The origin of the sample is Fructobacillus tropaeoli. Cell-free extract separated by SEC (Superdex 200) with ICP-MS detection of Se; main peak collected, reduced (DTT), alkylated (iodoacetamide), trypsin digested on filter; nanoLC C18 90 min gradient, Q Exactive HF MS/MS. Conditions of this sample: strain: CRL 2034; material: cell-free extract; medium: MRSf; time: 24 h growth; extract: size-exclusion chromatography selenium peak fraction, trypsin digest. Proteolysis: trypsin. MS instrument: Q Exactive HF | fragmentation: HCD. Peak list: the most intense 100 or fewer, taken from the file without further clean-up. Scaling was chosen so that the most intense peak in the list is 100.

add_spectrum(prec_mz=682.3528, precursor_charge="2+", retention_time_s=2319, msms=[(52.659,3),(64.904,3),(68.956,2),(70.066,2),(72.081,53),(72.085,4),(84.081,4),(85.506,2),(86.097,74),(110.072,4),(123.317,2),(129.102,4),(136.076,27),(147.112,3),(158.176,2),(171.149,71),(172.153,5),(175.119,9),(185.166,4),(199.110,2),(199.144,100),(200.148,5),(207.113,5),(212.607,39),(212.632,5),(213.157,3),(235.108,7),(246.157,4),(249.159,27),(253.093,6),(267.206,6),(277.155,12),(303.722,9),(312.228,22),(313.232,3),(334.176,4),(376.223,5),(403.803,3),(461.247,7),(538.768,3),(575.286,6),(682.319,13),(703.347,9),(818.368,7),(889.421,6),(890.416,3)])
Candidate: VVIYADQNSQAR
Probability correct: 0.99
Runners-up: none in contention
Modified residues: none | Formula: C58H94N18O20 | Monoisotopic mass: 1362.6892 Da | Backbone bonds with an ion: 9 of 11 | Protein: Fe-S cluster assembly scaffold protein SufB (SufB) (R53137_KAKDMLNK_01312, A0ABN9YWU3) | Position in protein: 144-155 | Protein's organism: Fructobacillus tropaeoli | Observed mass: 1362.691 Da
Peak assignments: 175.119 (y1); 246.157 (y2); 461.247 (y4); 575.286 (y5); 703.347 (y6); 818.368 (y7); 889.421 (y8); 199.144 (b2); 312.228 (b3); 171.149 (a2); 207.113 (internal YA-CO); 235.108 (internal YA); 249.159 (internal IY-CO); 277.155 (internal IY); 376.223 (internal VIY); 72.081 (immonium V); 86.097 (immonium L/I); 136.076 (immonium Y); 172.153 (a2 M+1); 200.148 (b2 M+1); 313.232 (b3 M+1)